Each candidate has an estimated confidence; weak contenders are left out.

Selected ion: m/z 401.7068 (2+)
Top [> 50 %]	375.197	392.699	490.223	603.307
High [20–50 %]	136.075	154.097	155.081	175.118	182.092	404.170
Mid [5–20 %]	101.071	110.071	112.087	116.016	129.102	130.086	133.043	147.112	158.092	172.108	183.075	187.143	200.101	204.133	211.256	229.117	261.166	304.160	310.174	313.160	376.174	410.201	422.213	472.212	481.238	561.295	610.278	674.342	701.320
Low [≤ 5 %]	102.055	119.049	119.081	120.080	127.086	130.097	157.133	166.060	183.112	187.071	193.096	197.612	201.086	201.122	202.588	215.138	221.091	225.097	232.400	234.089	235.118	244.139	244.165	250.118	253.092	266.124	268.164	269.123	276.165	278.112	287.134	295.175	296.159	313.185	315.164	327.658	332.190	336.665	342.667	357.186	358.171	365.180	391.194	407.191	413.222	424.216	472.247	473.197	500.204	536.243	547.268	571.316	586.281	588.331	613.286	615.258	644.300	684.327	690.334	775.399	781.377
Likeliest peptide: QALDAER
Chance of being right: 99%
Also possible: n/a
PTMs: none
Calculated monoisotopic mass: 801.3981 Da
Precursor error: +1.2 ppm
Backbone bonds with an ion: 6 of 6
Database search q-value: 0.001
Order not fixed by the main ion series: none
Fragment assignments: a1 (101.07) | imm E (102.06) | imm R-NH3 (112.09) | y1-NH3 (158.09) | a2 (172.11) | y1 (175.12) | b2-H2O (182.09) | b2-NH3 (183.08) | DA internal (187.07) | b2 (200.10) | AE internal (201.09) | LD-CO internal (201.12) | LD internal (229.12) | y2-NH3 (287.13) | b3-H2O (295.18) | b3-NH3 (296.16) | y2 (304.16) | b3 (313.19) | y3-H2O (357.19) | y3-NH3 (358.17) | y3 (375.20) | precursor-H2O++ (392.70) | b4-H2O (410.20) | y4-H2O (472.21) | y4-NH3 (473.20) | b5-H2O (481.24) | y4 (490.22) | y5-NH3 (586.28) | y5 (603.31) | b6-H2O (610.28) | y6 (674.34)

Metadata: Sample organism: Actinia fragacea. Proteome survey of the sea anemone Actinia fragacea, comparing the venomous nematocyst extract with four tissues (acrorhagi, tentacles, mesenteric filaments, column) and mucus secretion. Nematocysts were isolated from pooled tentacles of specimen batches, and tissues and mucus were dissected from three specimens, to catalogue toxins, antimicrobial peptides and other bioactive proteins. Digestion: trypsin. Run on Q Exactive HF.